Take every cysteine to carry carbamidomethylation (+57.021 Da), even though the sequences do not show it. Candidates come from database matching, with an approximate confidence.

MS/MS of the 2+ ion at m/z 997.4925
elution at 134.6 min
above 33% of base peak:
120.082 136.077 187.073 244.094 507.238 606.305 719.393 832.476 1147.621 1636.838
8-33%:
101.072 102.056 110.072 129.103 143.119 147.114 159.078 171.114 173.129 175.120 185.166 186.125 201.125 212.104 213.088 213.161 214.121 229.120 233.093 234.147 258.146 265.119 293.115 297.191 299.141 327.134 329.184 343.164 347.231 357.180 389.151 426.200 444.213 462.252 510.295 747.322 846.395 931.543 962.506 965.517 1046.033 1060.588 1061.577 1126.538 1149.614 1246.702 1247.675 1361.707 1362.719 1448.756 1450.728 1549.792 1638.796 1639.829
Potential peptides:
#1 DAGLSTSDVSEVILVGGMSR isolated at M+1 (0.40)
Precursor neutral mass: 1992.970 Da (M+1 peak)
Assigned peaks:
| m/z | ion |
|---|---|
| 102.056 | imm E |
| 143.119 | int. GL-CO |
| 159.078 | a2 |
| 171.114 | int. GL |
| 173.129 | int. LS-CO |
| 175.120 | y1 |
| 185.166 | int. VI-CO |
| 187.073 | b2 |
| 201.125 | int. LS |
| 213.161 | int. VI |
| 214.121 | int. VGG |
| 229.120 | int. EV |
| 244.094 | b3 |
| 258.146 | int. GLS |
| 329.184 | a4 |
| 357.180 | b4 |
| 426.200 | b5-H2O |
| 444.213 | b5 |
| 507.238 | y5 |
| 606.305 | y6 |
| 719.393 | y7 |
| 747.322 | b8 |
| 832.476 | y8 |
| 846.395 | b9 |
| 931.543 | y9 |
| 1060.588 | y10 |
| 1147.621 | y11 |
| 1246.702 | y12 |
| 1361.707 | y13 |
| 1362.719 | y13 isotope |
| 1448.756 | y14 |
| 1549.792 | y15 |
| 1636.838 | y16 |

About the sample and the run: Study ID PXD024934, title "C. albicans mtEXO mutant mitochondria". The sample was prepared from Candida albicans. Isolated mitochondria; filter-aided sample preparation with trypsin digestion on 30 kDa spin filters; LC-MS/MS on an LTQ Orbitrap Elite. Experimental condition: material: isolated mitochondria; extract: FASP trypsin digest. Protease used: trypsin. Instrument and fragmentation method: LTQ Orbitrap Elite, HCD.